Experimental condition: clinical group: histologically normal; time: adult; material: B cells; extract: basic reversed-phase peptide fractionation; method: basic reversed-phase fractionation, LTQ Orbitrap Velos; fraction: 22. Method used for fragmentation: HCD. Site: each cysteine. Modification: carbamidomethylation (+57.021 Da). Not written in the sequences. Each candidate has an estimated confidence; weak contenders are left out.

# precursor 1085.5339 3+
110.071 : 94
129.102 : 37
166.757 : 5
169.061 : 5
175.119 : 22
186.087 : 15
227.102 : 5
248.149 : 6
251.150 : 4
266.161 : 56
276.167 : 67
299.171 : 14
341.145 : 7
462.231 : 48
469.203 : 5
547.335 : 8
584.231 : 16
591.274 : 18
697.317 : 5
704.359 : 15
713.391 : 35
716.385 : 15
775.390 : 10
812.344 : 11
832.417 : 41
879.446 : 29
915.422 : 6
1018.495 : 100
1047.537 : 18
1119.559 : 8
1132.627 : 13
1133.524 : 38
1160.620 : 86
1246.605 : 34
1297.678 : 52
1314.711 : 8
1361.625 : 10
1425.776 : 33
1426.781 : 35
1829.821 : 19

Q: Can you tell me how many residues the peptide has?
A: Its length is 28 residues.

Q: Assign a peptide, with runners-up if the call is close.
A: ANLFNRYPALHKPENQDIDWGALEGETR
How sure: 99%

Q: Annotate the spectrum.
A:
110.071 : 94 [immonium H]
129.102 : 37 [unknown]
166.757 : 5 [unknown]
169.061 : 5 [b2-NH3]
175.119 : 22 [y1]
186.087 : 15 [b2]
227.102 : 5 [internal PE]
248.149 : 6 [unknown]
251.150 : 4 [internal LH]
266.161 : 56 [internal HK]
276.167 : 67 [y2]
299.171 : 14 [b3]
341.145 : 7 [internal PEN]
462.231 : 48 [y4]
469.203 : 5 [internal PENQ]
547.335 : 8 [internal PALHK]
584.231 : 16 [internal PENQD]
591.274 : 18 [y5]
697.317 : 5 [internal PENQDI]
704.359 : 15 [y6]
713.391 : 35 [b12++]
716.385 : 15 [b6]
775.390 : 10 [y7]
812.344 : 11 [unknown]
832.417 : 41 [y8]
879.446 : 29 [b7]
915.422 : 6 [y16++]
1018.495 : 100 [y9]
1047.537 : 18 [b9]
1119.559 : 8 [unknown]
1132.627 : 13 [a10]
1133.524 : 38 [y10]
1160.620 : 86 [b10]
1246.605 : 34 [y11]
1297.678 : 52 [b11]
1314.711 : 8 [unknown]
1361.625 : 10 [y12]
1425.776 : 33 [b12]
1426.781 : 35 [b12 iso1]
1829.821 : 19 [y16]